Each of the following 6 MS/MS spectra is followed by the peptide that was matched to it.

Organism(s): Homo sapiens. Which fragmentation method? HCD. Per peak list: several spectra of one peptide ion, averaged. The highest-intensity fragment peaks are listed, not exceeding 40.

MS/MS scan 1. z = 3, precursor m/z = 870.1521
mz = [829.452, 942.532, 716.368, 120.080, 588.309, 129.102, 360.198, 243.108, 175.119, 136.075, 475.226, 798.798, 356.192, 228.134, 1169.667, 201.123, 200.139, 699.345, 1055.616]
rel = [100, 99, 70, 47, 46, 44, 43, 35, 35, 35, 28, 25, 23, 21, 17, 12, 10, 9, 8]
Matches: {"LKNQILNLTTDNANILLQIDNAR": "90%"}
Modified residues: none | Elemental formula: C112H194N34O37 | Calculated monoisotopic mass: 2607.4344 Da | Cleavages seen: 9 of 22 | Organism: Homo sapiens
Fragment annotation:
829.452,y7
942.532,y8
716.368,y6
588.309,y5
360.198,y3
243.108,int NQ
175.119,y1
475.226,y4
356.192,int NQI
228.134,int LN
1169.667,y10
200.139,int LN-CO
699.345,y6-NH3
1055.616,y9

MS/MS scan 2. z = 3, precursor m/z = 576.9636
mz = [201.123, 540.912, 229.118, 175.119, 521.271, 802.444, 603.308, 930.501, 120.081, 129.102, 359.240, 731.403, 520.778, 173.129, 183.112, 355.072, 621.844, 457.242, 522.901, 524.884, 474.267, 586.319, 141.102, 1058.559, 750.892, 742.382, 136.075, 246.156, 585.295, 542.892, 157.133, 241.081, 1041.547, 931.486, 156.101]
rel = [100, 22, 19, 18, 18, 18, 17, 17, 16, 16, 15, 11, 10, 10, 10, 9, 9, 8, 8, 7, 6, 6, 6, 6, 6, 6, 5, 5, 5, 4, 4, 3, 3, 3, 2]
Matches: {"DLEEALQQAKEDLAR": "99%"}
Modified residues: none | Elemental formula: C72H121N21O28 | Calculated monoisotopic mass: 1727.8690 Da | Cleavages seen: 12 of 14 | Organism: Homo sapiens
Fragment annotation:
201.123,a2
229.118,b2
175.119,y1
521.271,y9-NH3(2+)
802.444,y7
603.308,y5
930.501,y8
359.240,y3
731.403,y6
520.778,y9-H2O(2+)
621.844,y11(2+)
457.242,y4-NH3
474.267,y4
586.319,y10(2+)
1058.559,y9
750.892,y13(2+)
246.156,y2
585.295,y5-H2O

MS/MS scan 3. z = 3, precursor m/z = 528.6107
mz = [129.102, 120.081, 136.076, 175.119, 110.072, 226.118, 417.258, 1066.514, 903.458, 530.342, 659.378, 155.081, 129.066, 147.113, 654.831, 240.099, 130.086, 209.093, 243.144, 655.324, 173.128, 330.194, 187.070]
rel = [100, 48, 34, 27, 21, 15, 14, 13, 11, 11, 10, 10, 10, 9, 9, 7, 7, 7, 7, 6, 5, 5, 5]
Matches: {"FKNKYEDEINKR": "99%"}
Modified residues: none | Elemental formula: C70H110N20O22 | Calculated monoisotopic mass: 1582.8104 Da | Cleavages seen: 7 of 11
Fragment annotation:
120.081,Imm-F
136.076,Imm-Y
175.119,y1
417.258,y3
1066.514,y8
903.458,y7
530.342,y4
659.378,y5
654.831,y10(2+)
243.144,int KN
655.324,y10(2+) 13C
330.194,y5(2+)

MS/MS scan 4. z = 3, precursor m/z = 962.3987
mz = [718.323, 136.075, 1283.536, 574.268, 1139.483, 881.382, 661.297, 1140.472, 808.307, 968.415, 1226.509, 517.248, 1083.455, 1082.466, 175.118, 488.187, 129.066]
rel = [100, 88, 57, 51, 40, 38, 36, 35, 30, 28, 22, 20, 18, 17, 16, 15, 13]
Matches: {"SGGGSRGGGGGGYGSGGSSYGSGGGSYGSGGGGGGGR": "90%"}
Modified residues: none | Elemental formula: C111H165N43O49 | Calculated monoisotopic mass: 2884.1741 Da | Cleavages seen: 11 of 36 | Organism: Homo sapiens
Fragment annotation:
718.323,y10
136.075,Imm-Y
1283.536,y17
574.268,y8
1139.483,y15
881.382,y11
661.297,y9
1140.472,y15 13C
968.415,y12
1226.509,y16
517.248,y7
1083.455,y14 13C
1082.466,y14
175.118,y1

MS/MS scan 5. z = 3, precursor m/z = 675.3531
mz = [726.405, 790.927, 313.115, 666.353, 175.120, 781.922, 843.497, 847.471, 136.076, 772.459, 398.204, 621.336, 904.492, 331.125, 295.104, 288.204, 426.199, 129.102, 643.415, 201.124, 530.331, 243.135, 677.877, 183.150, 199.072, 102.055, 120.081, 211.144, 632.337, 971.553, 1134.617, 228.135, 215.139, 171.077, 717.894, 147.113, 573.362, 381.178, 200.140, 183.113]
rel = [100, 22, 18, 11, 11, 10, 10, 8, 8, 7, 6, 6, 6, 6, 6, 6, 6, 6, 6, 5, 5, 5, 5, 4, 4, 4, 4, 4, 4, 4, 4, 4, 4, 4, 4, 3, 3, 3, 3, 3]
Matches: {"ESNLEPLFSGYIETLRR": "90%"}
Modified residues: none | Elemental formula: C90H142N24O29 | Calculated monoisotopic mass: 2023.0375 Da | Cleavages seen: 8 of 16 | Organism: Homo sapiens
Fragment annotation:
726.405,y12(2+)
790.927,y13(2+)
313.115,b3-H2O
175.120,y1
781.922,y13-H2O(2+)
847.471,y14(2+)
136.076,Imm-Y
621.336,y10(2+)
904.492,y15(2+)
331.125,b3
426.199,b4-H2O
243.135,int LE
677.877,y11(2+)
183.150,int PL-CO
199.072,b2-H2O
102.055,a1
120.081,Imm-F
211.144,int PL
632.337,y16(3+)
228.135,int NL
215.139,int TL
717.894,y12-NH3(2+)
200.140,int NL-CO

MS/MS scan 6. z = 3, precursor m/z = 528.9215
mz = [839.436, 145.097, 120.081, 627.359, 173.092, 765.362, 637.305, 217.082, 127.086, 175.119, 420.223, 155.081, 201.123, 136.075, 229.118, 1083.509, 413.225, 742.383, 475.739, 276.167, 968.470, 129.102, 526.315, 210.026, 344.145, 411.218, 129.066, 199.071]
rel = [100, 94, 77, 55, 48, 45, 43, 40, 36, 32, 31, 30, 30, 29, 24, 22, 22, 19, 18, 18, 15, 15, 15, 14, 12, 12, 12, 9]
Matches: {"TATDLDEPDTLHTR": "99%"}
Modified residues: none | Elemental formula: C65H105N19O27 | Calculated monoisotopic mass: 1583.7427 Da | Cleavages seen: 9 of 13 | Organism: Homo sapiens
Fragment annotation:
839.436,y7
145.097,a2
627.359,y5
173.092,b2
217.082,int TD
175.119,y1
420.223,y7(2+)
155.081,b2-H2O
201.123,int DL-CO
229.118,int DL
1083.509,y9
413.225,y3
742.383,y6
475.739,y8-H2O(2+)
276.167,y2
526.315,y4
344.145,int DLD
411.218,y7-H2O(2+)
199.071,int TD-H2O